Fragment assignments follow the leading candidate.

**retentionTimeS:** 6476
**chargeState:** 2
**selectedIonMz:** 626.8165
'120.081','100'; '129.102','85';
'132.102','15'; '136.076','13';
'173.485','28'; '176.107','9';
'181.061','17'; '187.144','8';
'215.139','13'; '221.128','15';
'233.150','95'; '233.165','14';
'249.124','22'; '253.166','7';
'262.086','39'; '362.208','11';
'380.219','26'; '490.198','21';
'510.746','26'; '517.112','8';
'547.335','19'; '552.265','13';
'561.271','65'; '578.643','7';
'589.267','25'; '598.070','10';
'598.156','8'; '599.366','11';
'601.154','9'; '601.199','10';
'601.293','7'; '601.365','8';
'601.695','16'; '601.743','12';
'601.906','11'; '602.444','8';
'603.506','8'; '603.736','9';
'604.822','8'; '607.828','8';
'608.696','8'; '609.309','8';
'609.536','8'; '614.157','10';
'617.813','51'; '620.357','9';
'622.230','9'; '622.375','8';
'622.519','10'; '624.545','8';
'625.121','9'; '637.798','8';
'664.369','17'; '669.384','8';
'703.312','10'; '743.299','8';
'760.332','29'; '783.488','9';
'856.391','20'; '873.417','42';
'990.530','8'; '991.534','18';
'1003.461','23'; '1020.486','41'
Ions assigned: 120.081 = Imm-F | 132.102 = y1 | 215.139 = y2-H2O | 221.128 = internal-FT-CO | 233.150 = y2 | 249.124 = internal-FT | 262.086 = b2 | 362.208 = y3-H2O | 380.219 = y3 | 490.198 = b4 | 561.271 = a5 | 589.267 = b5 | 617.813 = precursor-H2O++ | 664.369 = y6 | 703.312 = b6 | 743.299 = b7-NH3 | 760.332 = b7 | 856.391 = b8-NH3 | 873.417 = b8 | 1003.461 = b9-NH3 | 1020.486 = b9
First choice: NM[Oxidation]LDVNGLFTL, probability 0.99
Chemical formula: C55H89N13O18S
Monoisotopic mass: 1251.6169 Da
Mass error: +1.2 ppm
Explained intensity: 56%
Bonds covered: 8 of 10
Source protein: Ras suppressor protein 1 (RSU1, Q15404)
Protein positions: 29-39
Taxon: Homo sapiens
Measured neutral mass: 1251.618 Da
Residues the ladder does not order: N1-M2, L3-D4

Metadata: This one is from Homo sapiens. Recorded for this sample: run type: fraction series; strain: SK-N-MC expressing HLA-A*02:01; material: cells; health: Ewing sarcoma; treatment: interferon gamma; dose: 100 IU/mL; time: 24 h; extract: HLA class I peptides (bb7.2 immunoprecipitation); fraction: 6. The peptides were analyzed without enzymatic digestion. Instrument: Orbitrap Fusion (fragmentation by HCD).